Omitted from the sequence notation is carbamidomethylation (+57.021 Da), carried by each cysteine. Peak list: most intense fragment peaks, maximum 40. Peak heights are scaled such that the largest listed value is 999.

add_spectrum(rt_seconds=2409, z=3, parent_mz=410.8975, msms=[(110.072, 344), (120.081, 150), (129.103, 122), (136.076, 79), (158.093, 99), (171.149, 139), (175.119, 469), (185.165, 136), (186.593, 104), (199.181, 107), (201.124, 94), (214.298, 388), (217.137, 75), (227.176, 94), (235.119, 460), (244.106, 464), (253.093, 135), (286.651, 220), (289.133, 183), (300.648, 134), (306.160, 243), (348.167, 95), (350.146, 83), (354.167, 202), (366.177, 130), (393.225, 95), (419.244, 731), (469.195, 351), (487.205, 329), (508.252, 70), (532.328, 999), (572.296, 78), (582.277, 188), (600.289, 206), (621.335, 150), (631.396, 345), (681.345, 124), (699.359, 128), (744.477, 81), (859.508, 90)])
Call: HPHDLVILMR
P(correct): 99%
Molecular formula: C55H91N17O13S | Matched intensity: 79% | Backbone bonds with an ion: 8 of 9 | Protein match: Tetratricopeptide repeat protein 17 (TTC17, Q96AE7) | Order not fixed by the main ion series: H1-P2
Peak identities: 110.07 (imm. H), 158.09 (y(1)-NH3), 175.12 (y(1)), 186.59 (b(3)(2+)), 199.18 (int. IL-CO), 227.18 (int. IL), 235.12 (b(2)), 244.11 (b(4)(2+)), 253.09 (int. HD), 289.13 (y(2)-NH3), 300.65 (b(5)(2+)), 306.16 (y(2)), 350.15 (int. PHD), 354.17 (b(3)-H2O), 366.18 (int. HDL), 419.24 (y(3)), 469.20 (b(4)-H2O), 487.21 (b(4)), 532.33 (y(4)), 572.30 (a(5)), 582.28 (b(5)-H2O), 600.29 (b(5)), 631.40 (y(5)), 681.35 (b(6)-H2O), 699.36 (b(6)), 744.48 (y(6)), 859.51 (y(7))

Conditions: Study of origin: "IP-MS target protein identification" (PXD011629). Monoclonal antibodies were used to immunoprecipitate their target proteins from cell culture extracts, maize or zebrafish tissue lysates. The specific bands, identified by comparison with a negative antibody control on SDS-PAGE and Western blot, were excised and analysed by LC-MS/MS to identify the antigen. Conditions of this sample: material: SDS-PAGE gel band of immunoprecipitate; treatment: immunoprecipitation with monoclonal antibody; extract: antibody pull-down, in-gel digest. Digested with trypsin. MS/MS fragmentation: HCD.